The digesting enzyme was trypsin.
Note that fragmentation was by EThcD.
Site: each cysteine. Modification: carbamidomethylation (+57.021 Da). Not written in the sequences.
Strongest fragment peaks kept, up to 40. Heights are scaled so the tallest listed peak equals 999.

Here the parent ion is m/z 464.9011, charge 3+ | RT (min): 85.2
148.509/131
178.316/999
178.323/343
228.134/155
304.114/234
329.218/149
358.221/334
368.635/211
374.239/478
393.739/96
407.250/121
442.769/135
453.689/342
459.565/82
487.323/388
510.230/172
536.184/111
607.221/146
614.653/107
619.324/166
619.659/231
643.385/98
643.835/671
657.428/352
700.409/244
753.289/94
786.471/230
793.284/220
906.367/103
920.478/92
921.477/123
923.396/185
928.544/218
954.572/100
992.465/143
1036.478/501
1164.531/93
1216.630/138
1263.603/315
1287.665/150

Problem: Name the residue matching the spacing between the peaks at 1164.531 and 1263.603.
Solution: They sit 99.072 apart, and that matches valine (V) (residue mass 99.068).

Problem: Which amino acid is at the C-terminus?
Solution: K (lysine).

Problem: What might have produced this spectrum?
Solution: CDM(+15.99)IAEGIIGAVK
Probability correct: 99%
Lower-ranked matches: none

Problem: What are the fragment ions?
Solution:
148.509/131 unassigned
178.316/999 unassigned
178.323/343 unassigned
228.134/155 int GAV
304.114/234 unassigned
329.218/149 y7^2
358.221/334 z4
368.635/211 unassigned
374.239/478 y4
393.739/96 y8^2
407.250/121 unassigned
442.769/135 unassigned
453.689/342 unassigned
459.565/82 unassigned
487.323/388 y5
510.230/172 unassigned
536.184/111 b4
607.221/146 b5
614.653/107 unassigned
619.324/166 unassigned
619.659/231 unassigned
643.385/98 unassigned
643.835/671 unassigned
657.428/352 y7
700.409/244 unassigned
753.289/94 c6
786.471/230 y8
793.284/220 b7
906.367/103 b8
920.478/92 unassigned
921.477/123 unassigned
923.396/185 c8
928.544/218 unassigned
954.572/100 z10
992.465/143 unassigned
1036.478/501 c9
1164.531/93 c11
1216.630/138 z12
1263.603/315 c12
1287.665/150 unassigned

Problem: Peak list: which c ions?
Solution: c6, c8, c9, c11 and c12.

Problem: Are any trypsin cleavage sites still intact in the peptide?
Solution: There are none.

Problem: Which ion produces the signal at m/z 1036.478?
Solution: The signal at m/z 1036.478 is annotated c9: the first 9 residues (CDMIAEGII), charge 1+.

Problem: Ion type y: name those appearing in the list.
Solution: y4, y5, y7 and y8.